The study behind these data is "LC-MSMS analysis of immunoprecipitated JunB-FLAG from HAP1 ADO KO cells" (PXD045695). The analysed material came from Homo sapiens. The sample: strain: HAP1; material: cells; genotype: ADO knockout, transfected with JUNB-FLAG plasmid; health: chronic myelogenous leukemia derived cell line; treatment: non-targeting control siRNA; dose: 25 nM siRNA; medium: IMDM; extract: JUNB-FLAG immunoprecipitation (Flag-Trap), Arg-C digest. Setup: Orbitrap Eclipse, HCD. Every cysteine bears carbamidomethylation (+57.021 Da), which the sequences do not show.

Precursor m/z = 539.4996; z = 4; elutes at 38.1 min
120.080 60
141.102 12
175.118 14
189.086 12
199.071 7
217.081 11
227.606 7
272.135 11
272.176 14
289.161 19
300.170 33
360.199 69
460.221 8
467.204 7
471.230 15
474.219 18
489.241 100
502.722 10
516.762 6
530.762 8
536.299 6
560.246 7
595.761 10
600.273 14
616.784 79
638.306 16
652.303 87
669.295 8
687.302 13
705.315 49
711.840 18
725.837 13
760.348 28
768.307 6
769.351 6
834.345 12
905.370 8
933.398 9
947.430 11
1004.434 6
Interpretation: IWVHNCHIGDAFSEEANR
Probability correct: 0.99
Molecular formula: C93H135N29O29S
Monoisotopic mass: 2153.9701 Da
Backbone bonds with an ion: 12 of 17
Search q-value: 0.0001
Taxon: Homo sapiens
Stretches of unproven order: I1-W2, V3-H4, N5-H7, G9-D10
Peak labels:
immonium F 120.080
y(1) 175.118
internal SE-CO 189.086
internal SE-H2O 199.071
internal SE 217.081
y(2)-NH3 272.135
a(2) 272.176
y(2) 289.161
b(2) 300.170
y(3) 360.199
y(4)-H2O 471.230
b(7)++ 474.219
y(4) 489.241
b(8)++ 530.762
b(4) 536.299
y(5)-H2O 600.273
b(10)++ 616.784
b(11)++ 652.303
y(6)-H2O 687.302
y(6) 705.315
b(12)++ 725.837
b(13)-H2O++ 760.348
b(13)++ 769.351
b(7) 947.430